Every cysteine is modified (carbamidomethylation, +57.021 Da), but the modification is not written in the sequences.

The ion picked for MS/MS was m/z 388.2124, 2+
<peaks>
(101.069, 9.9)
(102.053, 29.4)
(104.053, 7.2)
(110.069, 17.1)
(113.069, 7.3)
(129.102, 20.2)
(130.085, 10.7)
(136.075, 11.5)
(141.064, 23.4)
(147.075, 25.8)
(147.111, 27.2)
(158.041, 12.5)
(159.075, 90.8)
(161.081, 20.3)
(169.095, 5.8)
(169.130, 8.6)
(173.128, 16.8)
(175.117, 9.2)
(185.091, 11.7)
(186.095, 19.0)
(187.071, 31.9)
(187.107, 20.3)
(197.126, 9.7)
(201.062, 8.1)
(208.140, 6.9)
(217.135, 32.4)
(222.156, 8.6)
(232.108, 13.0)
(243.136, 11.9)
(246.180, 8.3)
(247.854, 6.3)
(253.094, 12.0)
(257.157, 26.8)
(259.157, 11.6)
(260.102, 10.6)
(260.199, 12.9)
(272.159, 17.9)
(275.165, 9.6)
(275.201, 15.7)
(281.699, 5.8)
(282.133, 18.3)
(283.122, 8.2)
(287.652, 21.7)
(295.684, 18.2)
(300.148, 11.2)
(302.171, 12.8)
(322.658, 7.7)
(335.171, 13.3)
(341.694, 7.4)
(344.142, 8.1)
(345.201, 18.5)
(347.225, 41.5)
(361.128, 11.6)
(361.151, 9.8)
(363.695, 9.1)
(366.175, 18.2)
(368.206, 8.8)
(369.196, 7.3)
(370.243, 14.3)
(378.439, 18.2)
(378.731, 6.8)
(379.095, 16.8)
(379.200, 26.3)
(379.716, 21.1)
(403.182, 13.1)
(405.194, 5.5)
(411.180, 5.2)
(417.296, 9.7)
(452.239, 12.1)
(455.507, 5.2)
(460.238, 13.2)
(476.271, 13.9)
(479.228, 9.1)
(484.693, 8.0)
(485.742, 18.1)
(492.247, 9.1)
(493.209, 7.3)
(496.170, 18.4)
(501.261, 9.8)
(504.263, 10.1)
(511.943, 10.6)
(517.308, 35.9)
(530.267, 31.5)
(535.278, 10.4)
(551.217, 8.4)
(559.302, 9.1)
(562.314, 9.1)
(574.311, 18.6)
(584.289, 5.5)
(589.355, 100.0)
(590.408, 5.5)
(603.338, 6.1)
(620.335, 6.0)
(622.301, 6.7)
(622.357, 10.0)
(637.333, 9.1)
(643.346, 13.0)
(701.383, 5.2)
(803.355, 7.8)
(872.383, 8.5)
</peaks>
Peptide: GEIETVK [95%]
Theoretical neutral mass: 774.4123 Da
Explained intensity: 24%
Protein match: Leucine-rich PPR motif-containing protein, mitochondrial (LRPPRC, P42704)
Residues: 800-806
Protein's organism: Homo sapiens
Precursor neutral mass: 774.410 Da
Order not shown by the fragments: G1-E2
Peak labels: 129.102 = y(1)-H2O; 130.085 = y(1)-NH3; 147.111 = y(1); 159.075 = a(2); 187.071 = b(2); 246.180 = y(2); 272.159 = a(3); 347.225 = y(3); 411.180 = b(4)-H2O; 476.271 = y(4); 589.355 = y(5)

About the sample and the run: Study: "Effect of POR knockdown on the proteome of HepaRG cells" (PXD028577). The sample originates from Homo sapiens. Proteolytic enzyme: trypsin. What were the spectra measured on? 6550 iFunnel Q-TOF LC/MS.